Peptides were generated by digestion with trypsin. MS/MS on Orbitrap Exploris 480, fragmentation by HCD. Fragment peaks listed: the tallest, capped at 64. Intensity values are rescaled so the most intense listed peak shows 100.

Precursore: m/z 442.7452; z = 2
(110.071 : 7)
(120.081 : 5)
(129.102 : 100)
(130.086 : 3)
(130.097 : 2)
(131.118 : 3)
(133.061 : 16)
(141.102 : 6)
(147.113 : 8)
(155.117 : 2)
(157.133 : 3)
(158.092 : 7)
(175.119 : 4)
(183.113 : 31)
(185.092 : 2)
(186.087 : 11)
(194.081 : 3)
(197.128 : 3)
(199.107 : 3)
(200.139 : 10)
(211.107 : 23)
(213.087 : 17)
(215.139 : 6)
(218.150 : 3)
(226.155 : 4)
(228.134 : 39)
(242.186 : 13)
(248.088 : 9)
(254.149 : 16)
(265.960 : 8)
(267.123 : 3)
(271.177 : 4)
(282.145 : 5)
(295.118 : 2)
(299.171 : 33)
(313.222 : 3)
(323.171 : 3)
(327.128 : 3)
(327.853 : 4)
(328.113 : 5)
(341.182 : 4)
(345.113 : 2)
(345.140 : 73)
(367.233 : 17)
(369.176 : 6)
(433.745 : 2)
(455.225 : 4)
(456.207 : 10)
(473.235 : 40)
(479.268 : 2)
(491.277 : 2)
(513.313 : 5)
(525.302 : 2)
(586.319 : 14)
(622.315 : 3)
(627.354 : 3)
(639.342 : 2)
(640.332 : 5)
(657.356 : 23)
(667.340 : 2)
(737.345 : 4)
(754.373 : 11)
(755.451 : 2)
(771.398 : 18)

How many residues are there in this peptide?
The peptide is 8 residues long.

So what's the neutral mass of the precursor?
883.476 Da, from (m/z − 1.00728) × 2.

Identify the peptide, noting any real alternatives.
LNALKPDN
Conf.: 0.99

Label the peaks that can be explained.
133.061 y1 | 158.092 internal NA-CO | 185.092 internal PD-CO | 186.087 internal NA | 200.139 a2 | 211.107 b2-NH3 | 213.087 internal PD | 226.155 internal KP | 228.134 b2 | 242.186 internal LK | 248.088 y2 | 271.177 a3 | 282.145 b3-NH3 | 299.171 b3 | 313.222 internal ALK | 327.128 y3-H2O | 328.113 y3-NH3 | 341.182 internal KPD | 345.140 y3 | 433.745 parent-H2O++ | 455.225 y4-H2O | 456.207 y4-NH3 | 473.235 y4 | 586.319 y5 | 639.342 y6-H2O | 640.332 y6-NH3 | 657.356 y6 | 754.373 y7-NH3 | 771.398 y7